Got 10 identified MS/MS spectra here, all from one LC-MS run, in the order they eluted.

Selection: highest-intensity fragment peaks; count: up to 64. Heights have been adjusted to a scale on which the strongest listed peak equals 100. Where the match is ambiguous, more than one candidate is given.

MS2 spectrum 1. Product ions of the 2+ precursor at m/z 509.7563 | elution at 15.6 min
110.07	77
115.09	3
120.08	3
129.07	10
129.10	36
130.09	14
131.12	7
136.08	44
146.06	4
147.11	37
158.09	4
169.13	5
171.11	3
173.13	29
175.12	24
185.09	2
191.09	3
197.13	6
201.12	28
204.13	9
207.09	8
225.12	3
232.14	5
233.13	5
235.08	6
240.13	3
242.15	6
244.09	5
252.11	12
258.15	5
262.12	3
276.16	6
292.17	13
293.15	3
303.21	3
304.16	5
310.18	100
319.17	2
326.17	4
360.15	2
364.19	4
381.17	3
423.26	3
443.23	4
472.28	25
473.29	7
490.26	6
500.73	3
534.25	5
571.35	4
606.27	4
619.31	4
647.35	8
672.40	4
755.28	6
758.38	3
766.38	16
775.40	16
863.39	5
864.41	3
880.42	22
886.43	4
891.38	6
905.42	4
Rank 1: LGEISENEK, 90%
Chemical formula: C42H71N11O18; Bond coverage: 5 of 8; Measured neutral mass: 1017.498 Da; Order not shown by the fragments: E3-I4, S5-N7
Ion assignments:
110.07	77	?
115.09	3	?
120.08	3	?
129.07	10	?
129.10	36	y1-H2O+
130.09	14	y1-NH3+
131.12	7	?
136.08	44	?
146.06	4	?
147.11	37	y1+
158.09	4	?
169.13	5	?
171.11	3	b2+
173.13	29	?
175.12	24	?
185.09	2	?
191.09	3	?
197.13	6	?
201.12	28	?
204.13	9	?
207.09	8	?
225.12	3	?
232.14	5	?
233.13	5	?
235.08	6	?
240.13	3	?
242.15	6	?
244.09	5	?
252.11	12	?
258.15	5	y2-H2O+
262.12	3	?
276.16	6	y2+
292.17	13	?
293.15	3	?
303.21	3	?
304.16	5	?
310.18	100	?
319.17	2	?
326.17	4	?
360.15	2	?
364.19	4	?
381.17	3	?
423.26	3	?
443.23	4	?
472.28	25	?
473.29	7	?
490.26	6	?
500.73	3	?
534.25	5	?
571.35	4	?
606.27	4	y5+
619.31	4	?
647.35	8	?
672.40	4	?
755.28	6	?
758.38	3	?
766.38	16	?
775.40	16	?
863.39	5	?
864.41	3	?
880.42	22	?
886.43	4	?
891.38	6	?
905.42	4	y8+
Looks chimeric with: HNFELSDR/2 at m/z 509.24, with 175.12 -> y1+; 252.11 -> b2+; 490.26 -> y4+; 619.31 -> y5+; 766.38 -> y6+; 880.42 -> y7+

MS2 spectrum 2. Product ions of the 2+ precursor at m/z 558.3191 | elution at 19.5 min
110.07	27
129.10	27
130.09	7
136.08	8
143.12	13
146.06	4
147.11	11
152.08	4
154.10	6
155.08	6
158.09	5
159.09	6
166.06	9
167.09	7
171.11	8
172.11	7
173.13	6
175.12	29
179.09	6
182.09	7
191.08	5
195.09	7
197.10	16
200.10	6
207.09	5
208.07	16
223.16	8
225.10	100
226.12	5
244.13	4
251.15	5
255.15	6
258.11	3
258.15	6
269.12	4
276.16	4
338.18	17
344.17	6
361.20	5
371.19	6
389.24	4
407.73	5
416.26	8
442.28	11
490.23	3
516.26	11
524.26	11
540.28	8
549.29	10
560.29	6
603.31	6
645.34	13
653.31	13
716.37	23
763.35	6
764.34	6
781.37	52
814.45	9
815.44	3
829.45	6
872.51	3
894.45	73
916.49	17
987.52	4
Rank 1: DKQEIIIEK, 90%
Chemical formula: C49H86N12O17; Bond coverage: 4 of 8; Measured neutral mass: 1114.624 Da; Order not shown by the fragments: D1-K2, Q3-I6
Ion assignments:
110.07	27	?
129.10	27	y1-H2O+
130.09	7	y1-NH3+
136.08	8	?
143.12	13	?
146.06	4	?
147.11	11	y1+
152.08	4	?
154.10	6	?
155.08	6	?
158.09	5	?
159.09	6	?
166.06	9	?
167.09	7	?
171.11	8	?
172.11	7	?
173.13	6	?
175.12	29	?
179.09	6	?
182.09	7	?
191.08	5	?
195.09	7	?
197.10	16	?
200.10	6	?
207.09	5	?
208.07	16	?
223.16	8	?
225.10	100	?
226.12	5	b2-H2O+
244.13	4	b2+
251.15	5	?
255.15	6	?
258.11	3	?
258.15	6	y2-H2O+
269.12	4	?
276.16	4	y2+
338.18	17	?
344.17	6	?
361.20	5	?
371.19	6	?
389.24	4	y3+
407.73	5	?
416.26	8	?
442.28	11	?
490.23	3	?
516.26	11	?
524.26	11	?
540.28	8	?
549.29	10	?
560.29	6	?
603.31	6	?
645.34	13	?
653.31	13	?
716.37	23	?
763.35	6	?
764.34	6	?
781.37	52	?
814.45	9	?
815.44	3	?
829.45	6	?
872.51	3	y7+
894.45	73	?
916.49	17	?
987.52	4	?

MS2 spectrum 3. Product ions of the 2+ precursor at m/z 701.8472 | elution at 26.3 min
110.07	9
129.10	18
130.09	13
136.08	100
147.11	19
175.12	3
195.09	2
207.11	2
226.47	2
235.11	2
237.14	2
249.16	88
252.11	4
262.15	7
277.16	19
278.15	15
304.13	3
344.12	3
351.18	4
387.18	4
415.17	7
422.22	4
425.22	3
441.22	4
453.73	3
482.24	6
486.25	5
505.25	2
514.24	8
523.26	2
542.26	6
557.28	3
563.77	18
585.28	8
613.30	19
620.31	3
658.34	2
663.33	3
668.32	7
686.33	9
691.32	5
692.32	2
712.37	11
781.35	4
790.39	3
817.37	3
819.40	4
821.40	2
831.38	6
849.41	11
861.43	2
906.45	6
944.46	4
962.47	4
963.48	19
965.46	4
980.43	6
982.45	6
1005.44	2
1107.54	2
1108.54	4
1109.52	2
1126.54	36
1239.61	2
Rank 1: YIYGGHVATYMK, 99%
Chemical formula: C66H95N15O17S; Bond coverage: 11 of 11; Measured neutral mass: 1401.680 Da; Order not shown by the fragments: none
Ion assignments:
110.07	9	imm H
129.10	18	y1-H2O+
130.09	13	y1-NH3+
136.08	100	imm Y
147.11	19	y1+
175.12	3	?
195.09	2	internal GH
207.11	2	?
226.47	2	?
235.11	2	?
237.14	2	internal HV
249.16	88	a2+
252.11	4	internal GGH
262.15	7	?
277.16	19	b2+
278.15	15	y2+
304.13	3	?
344.12	3	?
351.18	4	internal GGHV
387.18	4	?
415.17	7	internal YGGH
422.22	4	b8-H2O++
425.22	3	y7++
441.22	4	y3+
453.73	3	y8++
482.24	6	y9++
486.25	5	?
505.25	2	?
514.24	8	?
523.26	2	?
542.26	6	y4+
557.28	3	?
563.77	18	y10++
585.28	8	?
613.30	19	y5+
620.31	3	y11++
658.34	2	?
663.33	3	a6+
668.32	7	?
686.33	9	?
691.32	5	b6+
692.32	2	?
712.37	11	y6+
781.35	4	?
790.39	3	b7+
817.37	3	?
819.40	4	?
821.40	2	?
831.38	6	?
849.41	11	?
861.43	2	b8+
906.45	6	y8+
944.46	4	b9-H2O+
962.47	4	b9+
963.48	19	y9+
965.46	4	?
980.43	6	?
982.45	6	?
1005.44	2	?
1107.54	2	b10-H2O+
1108.54	4	?
1109.52	2	y10-NH3+
1126.54	36	y10+
1239.61	2	y11+

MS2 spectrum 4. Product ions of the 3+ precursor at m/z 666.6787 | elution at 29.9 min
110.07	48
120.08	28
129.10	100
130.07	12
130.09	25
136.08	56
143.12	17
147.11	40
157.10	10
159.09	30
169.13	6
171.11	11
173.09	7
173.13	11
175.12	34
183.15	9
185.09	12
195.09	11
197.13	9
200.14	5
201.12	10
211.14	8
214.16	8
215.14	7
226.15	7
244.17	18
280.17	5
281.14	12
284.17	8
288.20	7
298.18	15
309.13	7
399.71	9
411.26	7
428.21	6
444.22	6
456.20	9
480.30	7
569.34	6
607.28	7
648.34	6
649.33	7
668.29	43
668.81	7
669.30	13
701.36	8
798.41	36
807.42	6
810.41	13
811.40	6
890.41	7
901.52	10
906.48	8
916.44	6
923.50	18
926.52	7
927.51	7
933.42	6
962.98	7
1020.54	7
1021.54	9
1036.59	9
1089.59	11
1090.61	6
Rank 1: WSFNSHTVLKPTEQAPR, 90%
Chemical formula: C90H136N26O26; Bond coverage: 5 of 16; Measured neutral mass: 1997.014 Da; Order not shown by the fragments: S2-L9, T12-P16
Ion assignments:
110.07	48	imm H
120.08	28	imm F
129.10	100	?
130.07	12	?
130.09	25	?
136.08	56	?
143.12	17	?
147.11	40	?
157.10	10	?
159.09	30	imm W
169.13	6	?
171.11	11	?
173.09	7	?
173.13	11	?
175.12	34	y1+
183.15	9	?
185.09	12	?
195.09	11	?
197.13	9	?
200.14	5	?
201.12	10	?
211.14	8	?
214.16	8	?
215.14	7	?
226.15	7	?
244.17	18	?
280.17	5	?
281.14	12	?
284.17	8	?
288.20	7	?
298.18	15	?
309.13	7	?
399.71	9	y7++
411.26	7	?
428.21	6	?
444.22	6	?
456.20	9	?
480.30	7	?
569.34	6	?
607.28	7	?
648.34	6	?
649.33	7	b11++
668.29	43	?
668.81	7	?
669.30	13	?
701.36	8	y6+
798.41	36	y7+
807.42	6	?
810.41	13	?
811.40	6	?
890.41	7	?
901.52	10	?
906.48	8	y16++
916.44	6	?
923.50	18	?
926.52	7	y8+
927.51	7	?
933.42	6	?
962.98	7	?
1020.54	7	?
1021.54	9	?
1036.59	9	?
1089.59	11	?
1090.61	6	?

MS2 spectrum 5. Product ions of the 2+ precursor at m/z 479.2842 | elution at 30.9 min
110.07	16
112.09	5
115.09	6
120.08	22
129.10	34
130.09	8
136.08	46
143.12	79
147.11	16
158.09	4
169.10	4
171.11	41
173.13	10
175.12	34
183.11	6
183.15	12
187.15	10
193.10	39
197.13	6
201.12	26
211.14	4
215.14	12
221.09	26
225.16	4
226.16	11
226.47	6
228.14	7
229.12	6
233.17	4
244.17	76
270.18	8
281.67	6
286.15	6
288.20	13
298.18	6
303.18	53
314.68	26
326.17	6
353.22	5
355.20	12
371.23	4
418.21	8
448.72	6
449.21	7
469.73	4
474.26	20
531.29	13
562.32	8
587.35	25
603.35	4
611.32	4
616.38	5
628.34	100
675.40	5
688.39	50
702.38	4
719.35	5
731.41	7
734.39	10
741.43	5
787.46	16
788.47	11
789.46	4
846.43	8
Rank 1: GLVTITEPK, 99%
Chemical formula: C43H76N10O14; Bond coverage: 6 of 8; Measured neutral mass: 956.554 Da; Order not shown by the fragments: G1-L2, T6-E7
Ion assignments:
110.07	16	?
112.09	5	?
115.09	6	?
120.08	22	?
129.10	34	y1-H2O+
130.09	8	y1-NH3+
136.08	46	?
143.12	79	a2+
147.11	16	y1+
158.09	4	?
169.10	4	?
171.11	41	b2+
173.13	10	?
175.12	34	?
183.11	6	?
183.15	12	?
187.15	10	?
193.10	39	?
197.13	6	?
201.12	26	?
211.14	4	?
215.14	12	?
221.09	26	?
225.16	4	?
226.16	11	y2-H2O+
226.47	6	?
228.14	7	?
229.12	6	y4-NH3++
233.17	4	?
244.17	76	y2+
270.18	8	b3+
281.67	6	?
286.15	6	?
288.20	13	?
298.18	6	?
303.18	53	?
314.68	26	?
326.17	6	?
353.22	5	b4-H2O+
355.20	12	y3-H2O+
371.23	4	b4+
418.21	8	?
448.72	6	?
449.21	7	?
469.73	4	?
474.26	20	y4+
531.29	13	?
562.32	8	?
587.35	25	y5+
603.35	4	?
611.32	4	?
616.38	5	?
628.34	100	?
675.40	5	?
688.39	50	y6+
702.38	4	?
719.35	5	?
731.41	7	?
734.39	10	?
741.43	5	?
787.46	16	y7+
788.47	11	?
789.46	4	?
846.43	8	?

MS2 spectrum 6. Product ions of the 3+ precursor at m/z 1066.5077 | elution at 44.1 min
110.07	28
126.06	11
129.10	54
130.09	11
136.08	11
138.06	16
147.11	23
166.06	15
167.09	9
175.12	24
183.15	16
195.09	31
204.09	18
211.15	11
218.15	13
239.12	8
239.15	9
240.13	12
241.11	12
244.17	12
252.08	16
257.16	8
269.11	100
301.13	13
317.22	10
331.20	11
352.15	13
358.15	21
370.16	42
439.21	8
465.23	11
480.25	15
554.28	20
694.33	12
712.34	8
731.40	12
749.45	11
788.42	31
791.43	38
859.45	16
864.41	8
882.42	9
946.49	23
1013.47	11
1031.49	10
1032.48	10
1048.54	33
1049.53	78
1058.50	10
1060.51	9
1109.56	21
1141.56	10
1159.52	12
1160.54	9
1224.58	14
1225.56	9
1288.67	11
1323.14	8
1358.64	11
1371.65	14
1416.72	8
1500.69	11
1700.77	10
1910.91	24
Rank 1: MHTLASASTMQKPISEEFDYSAGPTAEVAK, 90%
Chemical formula: C138H217N35O48S2; Bond coverage: 9 of 29; Measured neutral mass: 3196.501 Da; Order not shown by the fragments: M1-H2, L4-A5, S6-A7, S8-K12, P13-I14, S15-E27
Ion assignments:
110.07	28	imm H
126.06	11	?
129.10	54	y1-H2O+
130.09	11	y1-NH3+
136.08	11	imm Y
138.06	16	?
147.11	23	y1+
166.06	15	?
167.09	9	?
175.12	24	?
183.15	16	?
195.09	31	?
204.09	18	?
211.15	11	?
218.15	13	y2+
239.12	8	?
239.15	9	?
240.13	12	?
241.11	12	a2+
244.17	12	?
252.08	16	?
257.16	8	?
269.11	100	b2+
301.13	13	?
317.22	10	y3+
331.20	11	?
352.15	13	b3-H2O+
358.15	21	?
370.16	42	b3+
439.21	8	?
465.23	11	b4-H2O+
480.25	15	?
554.28	20	b5+
694.33	12	b7-H2O+
712.34	8	b7+
731.40	12	?
749.45	11	?
788.42	31	?
791.43	38	?
859.45	16	?
864.41	8	?
882.42	9	b9-H2O+
946.49	23	?
1013.47	11	b10-H2O+
1031.49	10	?
1032.48	10	?
1048.54	33	?
1049.53	78	?
1058.50	10	?
1060.51	9	precursor-H2O+++
1109.56	21	?
1141.56	10	?
1159.52	12	?
1160.54	9	?
1224.58	14	?
1225.56	9	?
1288.67	11	?
1323.14	8	?
1358.64	11	?
1371.65	14	?
1416.72	8	?
1500.69	11	?
1700.77	10	y16+
1910.91	24	y18+

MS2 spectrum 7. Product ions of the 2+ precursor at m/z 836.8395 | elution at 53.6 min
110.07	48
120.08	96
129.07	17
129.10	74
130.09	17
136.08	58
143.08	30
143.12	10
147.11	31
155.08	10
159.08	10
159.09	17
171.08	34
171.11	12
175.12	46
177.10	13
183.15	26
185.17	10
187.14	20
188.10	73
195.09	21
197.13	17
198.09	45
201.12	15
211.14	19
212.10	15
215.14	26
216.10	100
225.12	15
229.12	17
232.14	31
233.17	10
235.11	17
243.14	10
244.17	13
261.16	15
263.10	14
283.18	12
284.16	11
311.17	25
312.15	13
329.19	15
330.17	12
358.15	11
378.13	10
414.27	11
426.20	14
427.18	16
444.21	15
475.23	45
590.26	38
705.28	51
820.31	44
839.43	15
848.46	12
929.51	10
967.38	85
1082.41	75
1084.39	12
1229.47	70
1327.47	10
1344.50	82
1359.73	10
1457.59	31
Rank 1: NTLDFDFDDDNEGR, 99%
Chemical formula: C69H97N19O30; Bond coverage: 11 of 13; Measured neutral mass: 1671.664 Da; Order not shown by the fragments: N1-T2, N11-E12
Ion assignments:
110.07	48	?
120.08	96	imm F
129.07	17	?
129.10	74	?
130.09	17	?
136.08	58	?
143.08	30	?
143.12	10	?
147.11	31	?
155.08	10	?
159.08	10	?
159.09	17	?
171.08	34	?
171.11	12	?
175.12	46	y1+
177.10	13	?
183.15	26	?
185.17	10	?
187.14	20	internal TL-CO
188.10	73	a2+
195.09	21	?
197.13	17	internal TL-H2O
198.09	45	b2-H2O+
201.12	15	internal LD-CO
211.14	19	?
212.10	15	?
215.14	26	internal TL
216.10	100	b2+
225.12	15	?
229.12	17	internal LD
232.14	31	y2+
233.17	10	?
235.11	17	internal DF-CO
243.14	10	?
244.17	13	?
261.16	15	?
263.10	14	internal DF
283.18	12	?
284.16	11	?
311.17	25	b3-H2O+
312.15	13	b3-NH3+
329.19	15	b3+
330.17	12	internal TLD
358.15	11	?
378.13	10	internal DFD
414.27	11	?
426.20	14	b4-H2O+
427.18	16	b4-NH3+
444.21	15	b4+
475.23	45	y4+
590.26	38	y5+
705.28	51	y6+
820.31	44	y7+
839.43	15	?
848.46	12	?
929.51	10	?
967.38	85	y8+
1082.41	75	y9+
1084.39	12	?
1229.47	70	y10+
1327.47	10	y11-NH3+
1344.50	82	y11+
1359.73	10	?
1457.59	31	y12+

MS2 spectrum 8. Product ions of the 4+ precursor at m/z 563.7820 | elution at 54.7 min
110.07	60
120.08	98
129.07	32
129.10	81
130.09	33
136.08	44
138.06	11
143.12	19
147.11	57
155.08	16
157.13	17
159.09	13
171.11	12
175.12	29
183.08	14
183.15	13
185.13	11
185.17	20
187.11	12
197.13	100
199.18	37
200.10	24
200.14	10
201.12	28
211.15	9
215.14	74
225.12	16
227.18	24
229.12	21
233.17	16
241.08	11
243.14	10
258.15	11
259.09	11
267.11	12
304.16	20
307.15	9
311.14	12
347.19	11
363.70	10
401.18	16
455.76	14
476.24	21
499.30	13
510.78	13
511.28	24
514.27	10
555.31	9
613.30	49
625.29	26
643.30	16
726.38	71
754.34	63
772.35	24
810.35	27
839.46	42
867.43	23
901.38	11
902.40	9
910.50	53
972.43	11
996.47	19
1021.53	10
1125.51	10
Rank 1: EIEDRELEEAQALLHEAEK, 99%
Chemical formula: C95H154N26O37; Bond coverage: 11 of 18; Measured neutral mass: 2251.099 Da; Order not shown by the fragments: E1-I2, E3-R5, L7-E9, A10-Q11, A17-E18
Ion assignments:
110.07	60	imm H
120.08	98	?
129.07	32	?
129.10	81	y1-H2O+
130.09	33	y1-NH3+
136.08	44	?
138.06	11	?
143.12	19	?
147.11	57	y1+
155.08	16	?
157.13	17	internal AL-CO
159.09	13	?
171.11	12	?
175.12	29	?
183.08	14	?
183.15	13	?
185.13	11	internal AL
185.17	20	?
187.11	12	?
197.13	100	?
199.18	37	internal LL-CO
200.10	24	internal AQ
200.14	10	?
201.12	28	?
211.15	9	?
215.14	74	a2+
225.12	16	b2-H2O+
227.18	24	internal LL
229.12	21	?
233.17	16	?
241.08	11	internal EE-H2O
243.14	10	b2+
258.15	11	y2-H2O+
259.09	11	internal EE
267.11	12	internal HE
304.16	20	?
307.15	9	y5++
311.14	12	?
347.19	11	y3+
363.70	10	y6++
401.18	16	internal EDR
455.76	14	y8++
476.24	21	y4+
499.30	13	?
510.78	13	y9-H2O++
511.28	24	?
514.27	10	internal IEDR
555.31	9	y10++
613.30	49	y5+
625.29	26	b5-H2O+
643.30	16	b5+
726.38	71	y6+
754.34	63	b6-H2O+
772.35	24	b6+
810.35	27	?
839.46	42	y7+
867.43	23	b7-H2O+
901.38	11	?
902.40	9	?
910.50	53	y8+
972.43	11	?
996.47	19	b8-H2O+
1021.53	10	y9-NH3+
1125.51	10	b9-H2O+

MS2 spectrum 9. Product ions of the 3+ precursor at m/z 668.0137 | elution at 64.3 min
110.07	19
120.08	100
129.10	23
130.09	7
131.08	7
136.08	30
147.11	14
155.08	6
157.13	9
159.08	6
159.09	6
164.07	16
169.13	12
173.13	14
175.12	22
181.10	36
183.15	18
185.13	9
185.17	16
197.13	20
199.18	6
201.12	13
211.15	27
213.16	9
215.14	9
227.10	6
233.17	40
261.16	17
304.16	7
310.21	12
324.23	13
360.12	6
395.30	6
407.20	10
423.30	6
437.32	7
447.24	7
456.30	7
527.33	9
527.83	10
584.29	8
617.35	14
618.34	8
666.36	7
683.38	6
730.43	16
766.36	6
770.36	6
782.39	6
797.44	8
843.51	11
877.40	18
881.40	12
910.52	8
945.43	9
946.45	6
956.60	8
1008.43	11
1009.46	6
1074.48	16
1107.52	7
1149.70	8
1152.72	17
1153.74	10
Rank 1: IAAAADAVVLVMGSDQSVER, 90%
Chemical formula: C84H144N24O30S; Bond coverage: 6 of 19; Measured neutral mass: 2001.019 Da; Order not shown by the fragments: I1-A2, A3-V8, V9-L10, V11-M12, G13-V18
Ion assignments:
110.07	19	?
120.08	100	?
129.10	23	?
130.09	7	?
131.08	7	?
136.08	30	?
147.11	14	?
155.08	6	?
157.13	9	a2+
159.08	6	?
159.09	6	?
164.07	16	?
169.13	12	?
173.13	14	?
175.12	22	y1+
181.10	36	?
183.15	18	?
185.13	9	b2+
185.17	16	?
197.13	20	?
199.18	6	?
201.12	13	?
211.15	27	?
213.16	9	?
215.14	9	?
227.10	6	?
233.17	40	?
261.16	17	?
304.16	7	y2+
310.21	12	?
324.23	13	?
360.12	6	?
395.30	6	?
407.20	10	?
423.30	6	?
437.32	7	?
447.24	7	?
456.30	7	?
527.33	9	?
527.83	10	?
584.29	8	?
617.35	14	?
618.34	8	?
666.36	7	?
683.38	6	b8+
730.43	16	?
766.36	6	?
770.36	6	?
782.39	6	?
797.44	8	?
843.51	11	?
877.40	18	y8+
881.40	12	?
910.52	8	?
945.43	9	?
946.45	6	?
956.60	8	?
1008.43	11	?
1009.46	6	?
1074.48	16	?
1107.52	7	y10+
1149.70	8	?
1152.72	17	?
1153.74	10	?

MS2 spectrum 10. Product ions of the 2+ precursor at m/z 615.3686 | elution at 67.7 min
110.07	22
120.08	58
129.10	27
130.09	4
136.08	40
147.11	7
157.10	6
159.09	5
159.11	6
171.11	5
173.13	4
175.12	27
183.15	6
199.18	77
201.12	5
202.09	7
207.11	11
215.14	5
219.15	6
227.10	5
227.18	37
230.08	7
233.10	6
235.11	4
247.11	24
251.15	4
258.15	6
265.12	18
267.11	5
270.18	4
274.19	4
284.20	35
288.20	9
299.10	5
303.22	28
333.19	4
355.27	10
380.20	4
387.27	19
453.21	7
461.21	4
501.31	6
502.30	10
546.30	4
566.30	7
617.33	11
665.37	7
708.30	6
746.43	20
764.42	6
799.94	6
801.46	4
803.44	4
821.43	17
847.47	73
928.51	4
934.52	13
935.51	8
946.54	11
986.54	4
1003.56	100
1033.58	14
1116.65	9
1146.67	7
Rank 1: LLGVTMLDIVR, 99%
Chemical formula: C55H100N14O15S; Bond coverage: 9 of 10; Measured neutral mass: 1228.723 Da; Order not shown by the fragments: M6-L7
Ion assignments:
110.07	22	?
120.08	58	?
129.10	27	internal GV-CO
130.09	4	?
136.08	40	?
147.11	7	?
157.10	6	internal GV
159.09	5	?
159.11	6	?
171.11	5	internal LG
173.13	4	internal VT-CO
175.12	27	y1+
183.15	6	?
199.18	77	a2+
201.12	5	internal VT
202.09	7	?
207.11	11	?
215.14	5	?
219.15	6	?
227.10	5	?
227.18	37	b2+
230.08	7	?
233.10	6	internal TM
235.11	4	?
247.11	24	?
251.15	4	?
258.15	6	internal GVT
265.12	18	?
267.11	5	?
270.18	4	internal LGV
274.19	4	y2+
284.20	35	b3+
288.20	9	?
299.10	5	?
303.22	28	?
333.19	4	?
355.27	10	?
380.20	4	?
387.27	19	y3+
453.21	7	?
461.21	4	internal TMLD
501.31	6	?
502.30	10	y4+
546.30	4	?
566.30	7	?
617.33	11	?
665.37	7	?
708.30	6	?
746.43	20	y6+
764.42	6	?
799.94	6	?
801.46	4	?
803.44	4	?
821.43	17	?
847.47	73	y7+
928.51	4	?
934.52	13	?
935.51	8	?
946.54	11	y8+
986.54	4	y9-NH3+
1003.56	100	y9+
1033.58	14	?
1116.65	9	y10+
1146.67	7	?

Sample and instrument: Cleavage enzyme: trypsin. Fragmentation by HCD.